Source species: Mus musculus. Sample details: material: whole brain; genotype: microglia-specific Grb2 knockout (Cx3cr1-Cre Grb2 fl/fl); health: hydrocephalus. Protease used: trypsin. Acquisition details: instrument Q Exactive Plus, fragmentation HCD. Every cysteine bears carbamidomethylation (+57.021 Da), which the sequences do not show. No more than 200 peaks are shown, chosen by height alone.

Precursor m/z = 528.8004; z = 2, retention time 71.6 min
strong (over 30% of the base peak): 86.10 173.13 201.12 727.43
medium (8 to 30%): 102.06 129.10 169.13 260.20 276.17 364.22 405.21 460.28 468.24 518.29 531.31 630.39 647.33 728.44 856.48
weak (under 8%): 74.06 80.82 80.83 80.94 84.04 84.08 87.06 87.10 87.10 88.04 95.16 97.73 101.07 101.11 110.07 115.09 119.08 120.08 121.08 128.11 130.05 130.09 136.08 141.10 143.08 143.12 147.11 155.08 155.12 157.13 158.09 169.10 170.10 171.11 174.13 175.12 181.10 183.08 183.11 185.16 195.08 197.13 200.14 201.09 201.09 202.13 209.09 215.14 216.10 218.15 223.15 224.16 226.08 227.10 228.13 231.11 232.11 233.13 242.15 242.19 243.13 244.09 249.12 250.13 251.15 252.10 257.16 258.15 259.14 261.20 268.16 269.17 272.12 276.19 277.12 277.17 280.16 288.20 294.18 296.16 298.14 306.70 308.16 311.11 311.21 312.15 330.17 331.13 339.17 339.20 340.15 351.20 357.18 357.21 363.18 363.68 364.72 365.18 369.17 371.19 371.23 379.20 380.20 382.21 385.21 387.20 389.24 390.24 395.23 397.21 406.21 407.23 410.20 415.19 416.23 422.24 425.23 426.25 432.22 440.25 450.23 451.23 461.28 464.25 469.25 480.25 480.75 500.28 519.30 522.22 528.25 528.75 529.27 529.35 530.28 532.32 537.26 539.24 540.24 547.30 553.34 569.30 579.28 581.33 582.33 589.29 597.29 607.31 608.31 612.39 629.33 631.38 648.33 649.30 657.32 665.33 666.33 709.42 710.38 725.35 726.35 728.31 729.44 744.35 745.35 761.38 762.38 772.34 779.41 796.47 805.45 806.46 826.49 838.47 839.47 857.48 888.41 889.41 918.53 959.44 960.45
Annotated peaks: 84.04: imm E-H2O, 84.08: imm K-NH3, 86.10: imm L/I, 87.10: imm L/I M+1, 101.11: imm K, 102.06: imm E, 115.09: int(AA-CO), 129.10: y1-H2O+, 130.09: y1-NH3+, 143.08: int(AA), 143.12: int(VA-CO), 147.11: y1+, 169.13: int(PV-CO), 171.11: int(VA), 173.13: a2+, 174.13: a2+ M+1, 183.08: int(AE-H2O), 183.11: b2-H2O+, 197.13: int(PV), 201.09: int(AE), 201.12: b2+, 202.13: b2+ M+1, 209.09: int(EP-H2O), 215.14: int(LE-CO), 227.10: int(EP), 242.15: int(VAA), 242.19: y2-H2O+, 243.13: int(LE), 260.20: y2+, 261.20: y2+ M+1, 268.16: int(PVA), 269.17: int(PVA) M+1, 272.12: int(AAE), 312.15: b3-H2O+, 330.17: b3+, 339.20: int(PVAA), 364.22: y7++, 364.72: y7++ M+1, 371.19: int(VAAE), 371.23: y3-H2O+, 385.21: int(AAEL), 389.24: y3+, 390.24: y3+ M+1, 397.21: int(EPVA), 460.28: y4+, 461.28: y4+ M+1, 468.24: int(PVAAE), 469.25: int(PVAAE) M+1, 531.31: y5+, 532.32: y5+ M+1, 581.33: int(PVAAEL), 582.33: int(PVAAEL) M+1, 630.39: y6+, 709.42: y7-H2O+, 727.43: y7+, 728.44: y7+ M+1, 729.44: y7+ M+2, 838.47: y8-H2O+, 839.47: y8-H2O+ M+1, 856.48: y8+, 857.48: y8+ M+1
Candidate peptides:
* SLEPVAAELK 99%
Calculated monoisotopic mass: 1055.5863 Da; Error: -0.0 ppm; Matched intensity: 63%; From protein: Phosphoglycerate kinase 1 (Pgk1, P09411); Taxon: Mus musculus; Observed mass: 1055.586 Da; Peptide ends: one end was not made by the enzyme; Residues whose order the peaks leave open: S1-L2